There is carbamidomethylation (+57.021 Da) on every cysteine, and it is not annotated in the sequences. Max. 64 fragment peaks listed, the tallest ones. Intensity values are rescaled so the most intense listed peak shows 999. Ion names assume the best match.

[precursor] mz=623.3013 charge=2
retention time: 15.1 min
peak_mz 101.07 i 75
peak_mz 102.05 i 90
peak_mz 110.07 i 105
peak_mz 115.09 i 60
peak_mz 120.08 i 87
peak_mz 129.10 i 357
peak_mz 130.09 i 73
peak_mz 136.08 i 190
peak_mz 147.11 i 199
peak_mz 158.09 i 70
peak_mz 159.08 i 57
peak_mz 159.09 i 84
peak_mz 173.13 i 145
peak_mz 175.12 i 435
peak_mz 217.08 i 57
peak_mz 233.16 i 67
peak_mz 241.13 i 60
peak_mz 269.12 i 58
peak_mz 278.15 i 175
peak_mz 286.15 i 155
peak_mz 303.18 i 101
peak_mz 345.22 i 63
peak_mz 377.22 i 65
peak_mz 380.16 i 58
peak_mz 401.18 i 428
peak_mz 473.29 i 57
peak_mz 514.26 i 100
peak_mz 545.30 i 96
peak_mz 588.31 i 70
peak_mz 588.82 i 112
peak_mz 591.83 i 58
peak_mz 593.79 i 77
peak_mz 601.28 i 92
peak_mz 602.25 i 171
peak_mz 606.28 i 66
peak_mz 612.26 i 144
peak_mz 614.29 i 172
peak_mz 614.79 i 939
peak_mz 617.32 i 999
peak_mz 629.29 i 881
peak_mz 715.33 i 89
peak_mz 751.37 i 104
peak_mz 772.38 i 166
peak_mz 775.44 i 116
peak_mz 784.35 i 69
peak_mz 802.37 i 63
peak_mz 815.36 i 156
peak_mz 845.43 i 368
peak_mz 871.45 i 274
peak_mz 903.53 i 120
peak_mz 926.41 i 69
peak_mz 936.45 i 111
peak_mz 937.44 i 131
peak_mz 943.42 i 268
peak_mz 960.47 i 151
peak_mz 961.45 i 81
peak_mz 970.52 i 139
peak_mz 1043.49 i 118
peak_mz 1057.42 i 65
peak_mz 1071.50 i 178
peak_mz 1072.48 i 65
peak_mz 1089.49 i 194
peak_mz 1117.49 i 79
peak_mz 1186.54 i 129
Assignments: 101.07 (imm. Q); 102.05 (imm. E); 158.09 (y1-NH3); 159.09 (imm. W); 175.12 (y1); 269.12 (b2-NH3); 286.15 (b2); 303.18 (y2); 401.18 (b3); 514.26 (b4); 612.26 (b5-NH3); 614.29 (parent-H2O²⁺); 614.79 (parent-NH3²⁺); 617.32 (y4); 629.29 (b5); 815.36 (b6); 845.43 (y6); 926.41 (b7-NH3); 943.42 (b7); 1043.49 (a8); 1071.50 (b8); 1072.48 (y8-NH3); 1089.49 (y8)
Likeliest peptide: REDLDWQQR
ID confidence: very high
Formula: C52H80N18O18 | Precursor mass error: -1.4 ppm | From protein: Uncharacterized protein (VC_1492, Q9KRZ1) | Position in protein: 1533-1541 | Organism: Vibrio cholerae | Observed mass: 1244.588 Da

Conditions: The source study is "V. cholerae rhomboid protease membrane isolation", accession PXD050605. In terms of species, the sample is from Vibrio cholerae O1 biovar El Tor str. N16961. Conditions of this sample: strain: N16961; material: membrane fraction; fraction: gel band 10. Digestion of the proteins employed trypsin. Measured on Orbitrap Fusion Lumos.